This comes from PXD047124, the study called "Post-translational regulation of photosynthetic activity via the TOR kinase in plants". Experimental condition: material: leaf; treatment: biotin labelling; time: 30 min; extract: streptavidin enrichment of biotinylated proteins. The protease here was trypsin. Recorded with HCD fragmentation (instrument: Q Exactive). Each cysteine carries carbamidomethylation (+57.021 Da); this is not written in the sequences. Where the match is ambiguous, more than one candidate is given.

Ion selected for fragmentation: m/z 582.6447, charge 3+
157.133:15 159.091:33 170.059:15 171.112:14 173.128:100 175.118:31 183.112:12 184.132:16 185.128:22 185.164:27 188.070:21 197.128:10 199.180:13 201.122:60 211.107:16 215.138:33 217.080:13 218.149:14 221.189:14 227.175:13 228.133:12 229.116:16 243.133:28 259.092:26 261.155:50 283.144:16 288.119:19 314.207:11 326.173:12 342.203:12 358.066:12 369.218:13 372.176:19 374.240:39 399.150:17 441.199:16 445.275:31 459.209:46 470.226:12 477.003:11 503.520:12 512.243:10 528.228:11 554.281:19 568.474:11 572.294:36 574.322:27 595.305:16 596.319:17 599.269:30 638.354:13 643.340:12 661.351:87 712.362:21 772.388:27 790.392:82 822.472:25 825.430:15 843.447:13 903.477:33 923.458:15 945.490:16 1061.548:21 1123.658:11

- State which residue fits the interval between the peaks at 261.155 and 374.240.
  That is a gap of 113.085, so it matches leucine or isoleucine (L/I) (residue mass 113.084).

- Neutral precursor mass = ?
  1744.912 Da, which is the difference m/z − 1.00728 multiplied by 3.

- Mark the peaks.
  173.13 is a2; 661.35 is y6; 790.39 is y7; 201.12 is b2; 261.16 is y2; 459.21 is b4; 374.24 is y3; 572.29 is b5; 903.48 is y8; 215.14 is internal-EI-CO; 445.28 is y4; 243.13 is internal-EI; 574.32 is y5; 772.39 is y7-H2O; 259.09 is internal-EE; 185.13 is internal-AL; 1061.55 is y10; 288.12 is internal-SEA; 554.28 is b5-H2O; 372.18 is internal-EEI; 229.12 is internal-VE; 441.20 is b4-H2O; 211.11 is internal-VE-H2O; 157.13 is internal-AL-CO; 825.43 is b8-H2O; 217.08 is internal-ES; 843.45 is b8; 199.18 is internal-II-CO; 227.18 is internal-II; 643.34 is y6-H2O; 183.11 is b2-H2O; 228.13 is internal-LN; 314.21 is internal-IIS

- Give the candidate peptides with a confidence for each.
  TVEEIISALESEALNK [near certain]

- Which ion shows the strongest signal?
  mz=173.128; ion=a2; description=the first 2 residues (TV), charge 1+, minus CO

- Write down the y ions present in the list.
  y2, y3, y4, y5, y6, y7, y8 and y10.

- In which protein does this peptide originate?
  3-hydroxyisobutyryl-CoA hydrolase (LOC104241158, A0A1U7XXP1, Nicotiana sylvestris), residues 249 to 264 (other genes whose proteins hold it: 1).

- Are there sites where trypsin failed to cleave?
  No missed sites.